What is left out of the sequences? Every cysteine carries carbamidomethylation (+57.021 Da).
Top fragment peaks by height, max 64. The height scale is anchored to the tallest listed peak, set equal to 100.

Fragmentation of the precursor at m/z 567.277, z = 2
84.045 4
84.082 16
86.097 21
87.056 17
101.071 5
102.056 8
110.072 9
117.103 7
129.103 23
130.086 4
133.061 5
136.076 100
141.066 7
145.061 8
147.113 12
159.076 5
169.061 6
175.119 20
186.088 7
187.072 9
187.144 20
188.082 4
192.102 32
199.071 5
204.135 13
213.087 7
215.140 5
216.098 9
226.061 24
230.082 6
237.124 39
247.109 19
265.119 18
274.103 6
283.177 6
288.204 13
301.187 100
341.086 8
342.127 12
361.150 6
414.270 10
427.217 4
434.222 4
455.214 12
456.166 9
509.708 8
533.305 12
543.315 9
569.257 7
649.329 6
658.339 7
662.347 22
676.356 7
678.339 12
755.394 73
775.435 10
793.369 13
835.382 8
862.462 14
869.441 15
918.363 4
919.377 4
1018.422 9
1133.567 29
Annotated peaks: [(84.045, "immonium E-H2O"), (84.082, "immonium K-NH3"), (86.097, "immonium L/I"), (87.056, "immonium N"), (102.056, "immonium E"), (129.103, "y1-H2O"), (130.086, "y1-NH3"), (136.076, "immonium Y"), (147.113, "y1"), (204.135, "y2"), (213.087, "int(PD)"), (216.098, "int(TN)"), (237.124, "a2"), (247.109, "b2-H2O"), (265.119, "b2"), (283.177, "y3-H2O"), (301.187, "y3"), (342.127, "int(PDE)"), (361.150, "b3-H2O"), (414.270, "y4"), (455.214, "int(PDEL)"), (543.315, "y5"), (658.339, "y6"), (755.394, "y7"), (869.441, "y8")]
Interpretation: YTNPDELPGK
Est. probability: 99%
Alternative assignments: none
Formula: C50H76N12O18; Calculated mass: 1132.5401 Da; Share of listed intensity explained: 59%; From protein: Heat shock protein Hsp88 (SMACR_01721, A0A8S8ZYJ1); Taxon: Sordaria macrospora; Residues whose order the peaks leave open: Y1-T2

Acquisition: Species: Sordaria macrospora. Conditions of this sample: material: mycelium; medium: Sordaria Westergaard's medium with 50 nM biotin and 40 mg/L arginine; time: 4 days growth; treatment: biotin boost 10 µM, 30 min; extract: biotin affinity purification (Strep-Tactin). Digestion of the proteins employed trypsin. These spectra were measured on Q Exactive HF. These are deconvoluted peaks, so an ion of higher charge, the precursor included, can appear at its 1+ m/z.